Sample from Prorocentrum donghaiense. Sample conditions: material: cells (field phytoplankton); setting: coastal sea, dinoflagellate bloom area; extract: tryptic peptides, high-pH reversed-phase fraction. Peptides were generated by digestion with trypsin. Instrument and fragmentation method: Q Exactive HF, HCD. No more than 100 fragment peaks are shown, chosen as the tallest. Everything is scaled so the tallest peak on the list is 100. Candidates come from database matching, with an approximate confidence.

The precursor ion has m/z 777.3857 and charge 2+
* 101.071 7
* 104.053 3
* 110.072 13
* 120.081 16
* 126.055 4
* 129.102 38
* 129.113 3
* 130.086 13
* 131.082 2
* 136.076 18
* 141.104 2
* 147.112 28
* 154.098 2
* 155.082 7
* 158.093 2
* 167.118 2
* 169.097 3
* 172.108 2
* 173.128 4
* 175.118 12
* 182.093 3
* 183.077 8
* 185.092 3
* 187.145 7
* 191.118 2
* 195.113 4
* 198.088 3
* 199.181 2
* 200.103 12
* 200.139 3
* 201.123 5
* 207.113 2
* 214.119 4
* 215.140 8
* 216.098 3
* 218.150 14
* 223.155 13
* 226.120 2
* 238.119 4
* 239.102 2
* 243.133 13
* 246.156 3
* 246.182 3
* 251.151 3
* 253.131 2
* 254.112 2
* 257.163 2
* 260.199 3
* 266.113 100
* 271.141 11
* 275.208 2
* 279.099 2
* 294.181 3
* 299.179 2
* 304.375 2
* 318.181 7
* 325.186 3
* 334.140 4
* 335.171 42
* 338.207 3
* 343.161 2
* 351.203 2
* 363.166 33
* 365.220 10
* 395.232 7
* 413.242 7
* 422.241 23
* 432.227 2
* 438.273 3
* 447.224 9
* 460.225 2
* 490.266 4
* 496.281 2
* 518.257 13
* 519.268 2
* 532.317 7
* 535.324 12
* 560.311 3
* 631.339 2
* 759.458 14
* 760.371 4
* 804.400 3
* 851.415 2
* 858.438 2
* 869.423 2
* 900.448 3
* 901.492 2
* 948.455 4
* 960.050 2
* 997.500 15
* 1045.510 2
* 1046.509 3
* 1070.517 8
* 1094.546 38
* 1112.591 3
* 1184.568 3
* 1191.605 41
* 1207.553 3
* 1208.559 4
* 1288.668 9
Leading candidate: (-17.03)-QGPPPPPGFEEYKK
Match probability: 0.99
Alternatives: n/a
Modifications: cyclisation to pyroglutamate on the N-terminus; Elemental formula: C74H104N16O21; Calculated mass: 1552.7562 Da; Share of listed intensity explained: 53%; Measured neutral mass: 1552.757 Da
Labelled peaks:
101.071: imm Q
120.081: imm F
129.102: y1-H2O
130.086: y1-NH3
136.076: imm Y
147.112: y1
155.082: GP internal
167.118: PP-CO internal
195.113: PP internal
238.119: a3
266.113: b3
275.208: y2
334.140: GFE internal
335.171: a4
363.166: b4
432.227: a5
438.273: y3
460.225: b5
900.448: y7
997.500: y8
1094.546: y9
1191.605: y10
1288.668: y11